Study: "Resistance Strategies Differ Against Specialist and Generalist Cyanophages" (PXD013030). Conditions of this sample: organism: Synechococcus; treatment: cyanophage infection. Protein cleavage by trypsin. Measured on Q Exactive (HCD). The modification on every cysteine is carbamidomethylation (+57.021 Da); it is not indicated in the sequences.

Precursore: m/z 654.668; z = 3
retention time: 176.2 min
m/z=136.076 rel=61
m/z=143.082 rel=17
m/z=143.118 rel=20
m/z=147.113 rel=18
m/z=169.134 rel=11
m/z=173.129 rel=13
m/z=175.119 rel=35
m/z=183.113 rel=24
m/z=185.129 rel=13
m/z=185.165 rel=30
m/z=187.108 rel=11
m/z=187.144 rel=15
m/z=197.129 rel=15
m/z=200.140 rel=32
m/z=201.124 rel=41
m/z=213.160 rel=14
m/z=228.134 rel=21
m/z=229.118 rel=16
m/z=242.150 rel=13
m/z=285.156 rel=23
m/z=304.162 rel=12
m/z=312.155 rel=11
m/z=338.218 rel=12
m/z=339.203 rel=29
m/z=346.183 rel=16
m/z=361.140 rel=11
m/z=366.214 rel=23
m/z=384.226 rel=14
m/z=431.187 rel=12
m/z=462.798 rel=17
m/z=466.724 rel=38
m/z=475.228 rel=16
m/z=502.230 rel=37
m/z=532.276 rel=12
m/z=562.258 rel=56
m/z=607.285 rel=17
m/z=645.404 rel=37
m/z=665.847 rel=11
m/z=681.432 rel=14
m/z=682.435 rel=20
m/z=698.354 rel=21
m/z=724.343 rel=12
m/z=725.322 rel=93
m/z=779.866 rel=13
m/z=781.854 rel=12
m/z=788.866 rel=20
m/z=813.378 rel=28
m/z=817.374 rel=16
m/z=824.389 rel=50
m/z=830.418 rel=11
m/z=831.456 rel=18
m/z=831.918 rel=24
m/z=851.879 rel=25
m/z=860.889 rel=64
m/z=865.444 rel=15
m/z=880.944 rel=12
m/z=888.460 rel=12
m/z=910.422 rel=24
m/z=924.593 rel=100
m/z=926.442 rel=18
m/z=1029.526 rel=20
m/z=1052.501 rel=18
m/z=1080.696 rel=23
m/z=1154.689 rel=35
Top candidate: LVPGFEAPVN[Deamidated]LVYSEGNR
Posterior probability: 0.85
PTMs: deamidation on N10
Calculated mass: 1960.9894 Da
Matched intensity: 28%
Peak identities: {"175.12": "y1+", "346.18": "y3+", "475.23": "y4+", "562.26": "y5+", "725.32": "y6+", "824.39": "y7+", "1052.50": "y9+", "213.16": "b2+", "185.17": "a2+", "312.16": "internal PVN[Deamidated]", "502.23": "internal PGFEA", "136.08": "imm(Y)"}